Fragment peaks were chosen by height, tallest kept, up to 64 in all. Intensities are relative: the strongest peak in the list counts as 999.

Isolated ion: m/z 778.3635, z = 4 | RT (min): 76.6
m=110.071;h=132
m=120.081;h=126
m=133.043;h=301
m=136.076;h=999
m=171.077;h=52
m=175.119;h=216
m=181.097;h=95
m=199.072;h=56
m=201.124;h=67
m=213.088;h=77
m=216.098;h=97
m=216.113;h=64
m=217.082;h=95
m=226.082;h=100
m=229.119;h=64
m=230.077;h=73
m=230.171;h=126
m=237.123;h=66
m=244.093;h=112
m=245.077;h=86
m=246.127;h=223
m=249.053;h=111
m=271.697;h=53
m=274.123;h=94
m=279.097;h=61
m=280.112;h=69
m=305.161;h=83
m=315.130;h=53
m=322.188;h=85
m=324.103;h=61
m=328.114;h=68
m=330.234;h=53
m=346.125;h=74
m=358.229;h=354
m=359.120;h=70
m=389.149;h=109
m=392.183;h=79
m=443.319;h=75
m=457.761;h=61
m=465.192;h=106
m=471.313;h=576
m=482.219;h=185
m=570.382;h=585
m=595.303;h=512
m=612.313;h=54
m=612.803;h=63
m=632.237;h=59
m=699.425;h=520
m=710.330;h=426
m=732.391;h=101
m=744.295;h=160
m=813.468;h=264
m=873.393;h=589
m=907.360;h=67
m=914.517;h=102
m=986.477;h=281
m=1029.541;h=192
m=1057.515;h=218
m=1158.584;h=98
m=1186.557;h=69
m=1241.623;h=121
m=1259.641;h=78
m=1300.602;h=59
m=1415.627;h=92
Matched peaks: 120.08 (immonium F); 133.04 (immonium C(cam)); 136.08 (immonium Y); 175.12 (y1); 199.07 (internal TD-H2O); 201.12 (internal VE-CO); 216.10 (internal NT); 217.08 (internal TD); 226.08 (internal EN-H2O); 229.12 (internal VE); 230.08 (internal DN); 230.17 (whole tag); 244.09 (internal EN); 245.08 (internal DE); 246.13 (internal C[+57.0215]I-CO); 274.12 (internal C[+57.0215]I); 279.10 (internal YD); 305.16 (y2-NH3); 315.13 (internal NEA); 322.19 (y2); 324.10 (internal YC[+57.0215]); 328.11 (internal TDE-H2O); 330.23 (a1); 346.13 (internal TDE); 358.23 (b1); 359.12 (internal DNE); 389.15 (internal C[+57.0215]ID); 392.18 (internal LYD); 443.32 (a2); 465.19 (y3-NH3); 471.31 (b2); 482.22 (y3); 570.38 (b3); 595.30 (y4); 699.43 (b4); 710.33 (y5); 813.47 (b5); 873.39 (y6); 914.52 (b6); 986.48 (y7); 1029.54 (b7); 1057.52 (y8); 1158.58 (b8); 1186.56 (y9); 1241.62 (b9-H2O); 1259.64 (b9); 1300.60 (y10); 1415.63 (y11)
Peptide matches:
1. [+229.1629]-QLVENTDETYC[+57.0215]IDNEALYDIC[+57.0215]FR (0.99)
Error: +1.2 ppm; Share of listed intensity explained: 88%; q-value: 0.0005; Precursor neutral mass: 3109.425 Da; Peptide ends: one end was not made by the enzyme; Order not shown by the fragments: Y10-I12

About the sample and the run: Source organism: Homo sapiens. Experimental condition: strain: HEK293; material: cell lysate; treatment: anti-myc co-immunoprecipitation (PMP22 bait); extract: anti-myc immunoprecipitate; method: TMT 6-plex, MudPIT LC-MS/MS. Proteins were proteolysed with trypsin. Fragmentation technique: HCD.